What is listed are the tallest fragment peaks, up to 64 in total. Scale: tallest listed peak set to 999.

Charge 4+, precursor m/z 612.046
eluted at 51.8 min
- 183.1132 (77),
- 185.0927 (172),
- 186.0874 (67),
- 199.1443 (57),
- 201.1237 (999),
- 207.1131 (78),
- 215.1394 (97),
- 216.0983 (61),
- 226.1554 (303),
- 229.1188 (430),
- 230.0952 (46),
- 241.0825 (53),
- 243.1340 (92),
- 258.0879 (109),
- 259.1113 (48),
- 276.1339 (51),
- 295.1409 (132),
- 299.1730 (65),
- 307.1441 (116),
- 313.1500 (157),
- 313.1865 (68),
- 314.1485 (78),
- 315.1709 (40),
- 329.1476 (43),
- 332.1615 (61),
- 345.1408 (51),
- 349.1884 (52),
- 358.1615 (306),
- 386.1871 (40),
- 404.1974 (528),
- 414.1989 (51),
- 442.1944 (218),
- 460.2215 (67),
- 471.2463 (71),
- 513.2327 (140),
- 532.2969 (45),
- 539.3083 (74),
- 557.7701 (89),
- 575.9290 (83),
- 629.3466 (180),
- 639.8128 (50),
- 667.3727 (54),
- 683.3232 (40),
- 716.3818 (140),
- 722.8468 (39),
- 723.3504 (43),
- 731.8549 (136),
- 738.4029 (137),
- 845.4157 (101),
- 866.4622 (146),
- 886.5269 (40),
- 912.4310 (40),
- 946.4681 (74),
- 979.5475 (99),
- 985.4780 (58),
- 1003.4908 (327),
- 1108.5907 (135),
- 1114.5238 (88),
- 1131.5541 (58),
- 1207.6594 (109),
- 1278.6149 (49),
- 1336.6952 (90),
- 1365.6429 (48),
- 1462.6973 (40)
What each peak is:
ion	m/z
y(2) +C(cam)K	307.1441
y(3) +P	404.1974
y(4) +K	532.2969
y(5) +P	629.3466
y(6) +S	716.3818
y(7) +E	845.4157
y(8) +T	946.4681
y(9) +G	1003.4908
y(10) +Q	1131.5541
y(11) +F	1278.6149
y(11) 2+	639.8128
y(12) +S	1365.6429
y(12) 2+	683.3232
y(13) +P	1462.6973
y(13) 2+	731.8549
b(2) +DL	229.1188
b(3) +E	358.1615
b(4) +L	471.2463
b(8)	912.4310
y(3)-H2O	386.1871
y(9)-H2O	985.4780
y(10)-NH3	1114.5238
y(10)-NH3 2+	557.7701
y(13)-H2O 2+	722.8468
y(13)-NH3 2+	723.3504
a(2)	201.1237
int. PS	185.0927
int. QG	186.0874
int. LE-CO	215.1394
int. SQ	216.0983
int. PK	226.1554
int. LE	243.1340
int. FQ	276.1339
int. PSQ-H2O	295.1409
int. PSQ	313.1500
int. SPK	313.1865
int. PSF-H2O	314.1485
int. QEA	329.1476
int. PSF	332.1615
int. SQE	345.1408
int. PSQE	442.1944
int. PSFQ	460.2215
int. PSQEA	513.2327
Peptide call: DLELPSQEAPSFQGTESPKPC(cam)K 0.99
Formula: C105H165N27O38S | Monoisotopic mass: 2444.1530 Da | Explained intensity: 78% | Cleavages seen: 16 of 21 | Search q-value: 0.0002 | Source protein: Inactive rhomboid protein 2 (RHBDF2, Q6PJF5) | Location: 161-182 | Protein's organism: Homo sapiens | Residues the ladder does not order: D1-L2, P5-E8, C21-K22
Probably co-isolated: TVNALEVELQAQHNLR (3+), giving y(4) 539.3083, y(6) 738.4029, y(7) 866.4622, y(8) 979.5475, y(9) 1108.5907, y(10) 1207.6594, y(11) 1336.6952

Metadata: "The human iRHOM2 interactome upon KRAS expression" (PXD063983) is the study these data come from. The sample originates from Homo sapiens. The proteins had been digested by trypsin. Note that the data were acquired on Q Exactive with HCD fragmentation.